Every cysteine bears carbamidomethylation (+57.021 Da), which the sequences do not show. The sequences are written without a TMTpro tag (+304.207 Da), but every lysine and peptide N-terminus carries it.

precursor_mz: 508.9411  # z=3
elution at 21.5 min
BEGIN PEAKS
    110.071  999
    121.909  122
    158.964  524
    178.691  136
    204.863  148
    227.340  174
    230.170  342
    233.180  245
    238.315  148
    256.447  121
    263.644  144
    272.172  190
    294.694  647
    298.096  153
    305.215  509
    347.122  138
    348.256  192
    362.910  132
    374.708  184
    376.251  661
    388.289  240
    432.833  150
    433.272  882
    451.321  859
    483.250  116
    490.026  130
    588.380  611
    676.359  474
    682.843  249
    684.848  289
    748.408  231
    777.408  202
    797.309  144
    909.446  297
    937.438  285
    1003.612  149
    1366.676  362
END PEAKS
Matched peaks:
mz,ion
451.321,y1 +K
588.380,y2 +H
294.694,y2++
748.408,y3 +C
374.708,y3++
433.272,b1 +Q
676.359,b3 +QD
777.408,b4 +T
937.438,b5 +C
909.446,a5
298.096,int. CH
110.071,imm. H
305.215,cleaved tag
Possible peptides:
1. QQDTCHK (almost certain, 99%)
Chemical formula: C51[13C]14H107N15[15N]4O20S; Intensity explained: 55%; Bonds covered: 5 of 6; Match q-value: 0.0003; Protein's organism: Rattus norvegicus; Residues the ladder does not order: Q2-D3

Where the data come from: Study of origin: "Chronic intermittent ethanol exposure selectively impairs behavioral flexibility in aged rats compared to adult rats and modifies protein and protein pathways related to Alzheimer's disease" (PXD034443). The sample was prepared from Rattus norvegicus. Sample conditions: material: hippocampus; time: aged (70 weeks old at start); tmt mix: ethanol gavage and water gavage rats; fraction: 21. The protease here was trypsin. The data come from Q Exactive HF.